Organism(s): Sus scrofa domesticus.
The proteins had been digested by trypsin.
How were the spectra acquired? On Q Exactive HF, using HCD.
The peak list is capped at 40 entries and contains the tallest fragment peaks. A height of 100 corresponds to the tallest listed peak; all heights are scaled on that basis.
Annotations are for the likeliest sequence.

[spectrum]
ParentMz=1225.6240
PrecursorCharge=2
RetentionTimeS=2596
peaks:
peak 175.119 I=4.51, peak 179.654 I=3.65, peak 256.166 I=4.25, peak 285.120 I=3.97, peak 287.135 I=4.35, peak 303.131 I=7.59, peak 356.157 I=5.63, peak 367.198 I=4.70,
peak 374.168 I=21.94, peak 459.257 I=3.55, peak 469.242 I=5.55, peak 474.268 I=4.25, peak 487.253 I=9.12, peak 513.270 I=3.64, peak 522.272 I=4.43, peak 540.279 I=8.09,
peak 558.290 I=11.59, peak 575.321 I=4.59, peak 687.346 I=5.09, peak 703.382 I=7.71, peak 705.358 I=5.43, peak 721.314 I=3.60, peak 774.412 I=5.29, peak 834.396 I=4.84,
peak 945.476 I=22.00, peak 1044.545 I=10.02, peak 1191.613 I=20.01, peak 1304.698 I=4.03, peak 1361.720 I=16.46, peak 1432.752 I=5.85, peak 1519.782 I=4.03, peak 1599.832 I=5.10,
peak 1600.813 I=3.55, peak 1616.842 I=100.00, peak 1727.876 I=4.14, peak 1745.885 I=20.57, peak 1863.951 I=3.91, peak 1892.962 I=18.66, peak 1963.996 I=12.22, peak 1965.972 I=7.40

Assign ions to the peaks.
- 175.119: y1 +R
- 474.268: y4 +GLE
- 575.321: y5 +T
- 774.412: y8 +AGA
- 945.476: y10 +GN
- 1044.545: y11 +V
- 1191.613: y12 +F
- 1304.698: y13 +I
- 1361.720: y14 +G
- 1432.752: y15 +A
- 1519.782: y16 +S
- 1616.842: y17 +P
- 1745.885: y18 +E
- 1892.962: y19 +F
- 1963.996: y20 +A
- 303.131: b3 +SSQ
- 374.168: b4 +A
- 487.253: b5 +L
- 558.290: b6 +A
- 705.358: b7 +F
- 834.396: b8 +E
- 287.135: y2-17
- 1727.876: y18-18
- 285.120: b3-18
- 356.157: b4-18
- 469.242: b5-18
- 540.279: b6-18
- 687.346: b7-18
- 459.257: a5
- 256.166: ALA internal

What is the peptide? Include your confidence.
* SSQALAFEPSAGIFVGNAGATGLER (prob. 0.99)

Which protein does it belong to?
Collagen alpha-1(XV) chain (A0A480QLU3), residues 189 to 213 (shared; other genes: 67).